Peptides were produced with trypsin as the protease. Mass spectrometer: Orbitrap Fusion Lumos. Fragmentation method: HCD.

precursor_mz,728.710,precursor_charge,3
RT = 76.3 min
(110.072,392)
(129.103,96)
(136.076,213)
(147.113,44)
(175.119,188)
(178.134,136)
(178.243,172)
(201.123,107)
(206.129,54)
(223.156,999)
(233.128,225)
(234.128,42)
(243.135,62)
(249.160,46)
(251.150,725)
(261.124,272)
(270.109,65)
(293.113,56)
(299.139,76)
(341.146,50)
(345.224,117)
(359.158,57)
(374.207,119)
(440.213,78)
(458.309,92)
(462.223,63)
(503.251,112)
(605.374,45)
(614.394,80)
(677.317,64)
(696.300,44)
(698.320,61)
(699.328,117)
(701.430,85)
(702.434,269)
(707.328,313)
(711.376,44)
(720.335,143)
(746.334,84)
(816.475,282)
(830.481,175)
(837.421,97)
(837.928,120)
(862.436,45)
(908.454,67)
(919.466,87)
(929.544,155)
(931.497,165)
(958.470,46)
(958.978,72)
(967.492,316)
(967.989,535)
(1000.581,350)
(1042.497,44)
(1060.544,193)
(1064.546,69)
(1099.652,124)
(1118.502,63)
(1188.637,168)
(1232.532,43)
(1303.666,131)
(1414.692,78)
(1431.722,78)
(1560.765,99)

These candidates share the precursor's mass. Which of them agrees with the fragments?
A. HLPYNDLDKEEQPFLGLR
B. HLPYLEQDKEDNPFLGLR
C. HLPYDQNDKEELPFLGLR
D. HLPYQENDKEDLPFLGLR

Best fit: B
b and y ions matched in the spectrum: 9 for A, 15 for B, 8 for C and 8 for D.

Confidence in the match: almost certain, 99%
Matched peaks:
110.07  immonium H
136.08  immonium Y
175.12  y1
223.16  a2
233.13  int(PY-CO)
243.14  int(LE)
251.15  b2
261.12  int(PY)
345.22  y3
374.21  int(LPY)
458.31  y4
503.25  int(PYLE)
605.37  y5
702.43  y6
746.33  int(PYLEQD)
816.48  y7
837.42  y14^2+
837.93  y14^2+ M+1
931.50  y8
958.98  y16-NH3^2+
967.49  y16^2+
967.99  y16^2+ M+1
1060.54  y9
1188.64  y10
1303.67  y11
1414.69  y12-NH3
1431.72  y12
1560.77  y13
Likely co-fragmented peptide: ESAAVAVESGLIVGR/2 at m/z 729.40, with b4 359.16, y6 614.39, y7 701.43, y9 929.54, y10 1000.58, y11 1099.65